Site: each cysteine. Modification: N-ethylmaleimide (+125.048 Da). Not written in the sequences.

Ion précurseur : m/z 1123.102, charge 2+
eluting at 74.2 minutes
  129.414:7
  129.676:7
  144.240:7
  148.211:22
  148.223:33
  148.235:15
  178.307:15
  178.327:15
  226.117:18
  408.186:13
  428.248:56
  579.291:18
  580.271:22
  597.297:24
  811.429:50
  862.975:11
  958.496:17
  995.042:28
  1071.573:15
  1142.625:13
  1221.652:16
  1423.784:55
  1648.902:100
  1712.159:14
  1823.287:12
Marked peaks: 428.248 [y4]; 811.429 [y8]; 958.496 [y9 +F]; 1071.573 [y10 +L]; 1142.625 [y11 +A]; 1423.784 [y14 +PAL]; 1648.902 [y16 +PQ]; 995.042 [y20^2]; 597.297 [b7]; 408.186 [b5-NH3]; 579.291 [b7-H2O]; 580.271 [b7-NH3]; 226.117 [int. PQ]
Proposed peptides:
1) AANPATAPQPALALFPSAQPPSK	high, 90%
Molecular formula: C102H161N27O30 | Share of listed intensity explained: 71% | Backbone bonds with an ion: 8 of 22 | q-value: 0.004 | Termini: one end was not made by the enzyme | Order not fixed by the main ion series: A1-N3, P4-A7, P8-Q9, P10-L12, P16-Q19, P20-K23

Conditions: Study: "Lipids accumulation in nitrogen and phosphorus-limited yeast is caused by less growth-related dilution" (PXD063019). Organisms in this study: Yarrowia lipolytica and Rhodotorula toruloides. Recorded for this sample: strain: IFO0880; material: cells; method: label-free data-dependent acquisition, Orbitrap Fusion Lumos. The enzyme used for digestion was trypsin. Method used for fragmentation: HCD.